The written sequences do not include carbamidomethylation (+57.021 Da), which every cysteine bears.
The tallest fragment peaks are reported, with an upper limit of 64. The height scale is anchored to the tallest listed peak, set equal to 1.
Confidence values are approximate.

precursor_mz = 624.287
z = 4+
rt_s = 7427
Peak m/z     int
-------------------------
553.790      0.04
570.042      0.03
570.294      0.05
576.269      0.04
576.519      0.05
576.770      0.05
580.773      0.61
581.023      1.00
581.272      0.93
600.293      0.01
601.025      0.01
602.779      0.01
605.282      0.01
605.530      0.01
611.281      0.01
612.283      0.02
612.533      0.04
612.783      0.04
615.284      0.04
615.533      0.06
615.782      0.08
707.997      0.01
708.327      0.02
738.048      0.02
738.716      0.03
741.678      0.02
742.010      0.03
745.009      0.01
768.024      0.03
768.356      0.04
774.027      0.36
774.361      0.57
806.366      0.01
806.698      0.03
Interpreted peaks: 581.023 is y(20)^4+ isotope | 581.272 is y(20)^4+ 2nd isotope | 580.773 is y(20)^4+ | 774.361 is y(20)^3+ isotope | 774.027 is y(20)^3+ | 742.010 is y(19)^3+ isotope | 708.327 is y(18)^3+ isotope | 741.678 is y(19)^3+ | 707.997 is y(18)^3+ | 600.293 is y(5)
Likeliest peptide: SSPTFCDHCGSLLYGLVHQGMK
Conf.: 0.50
Neutral mass: 2493.119 Da

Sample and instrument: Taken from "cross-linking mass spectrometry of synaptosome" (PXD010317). The sample was sourced from Mus musculus. Conditions of this sample: run type: fraction series; strain: C57BL/6; material: hippocampus; extract: synaptosome fraction; treatment: DSSO cross-linking; fraction: SCX fraction 18. Proteolysis: trypsin. Instrument: LTQ Orbitrap Elite; fragmentation: CID.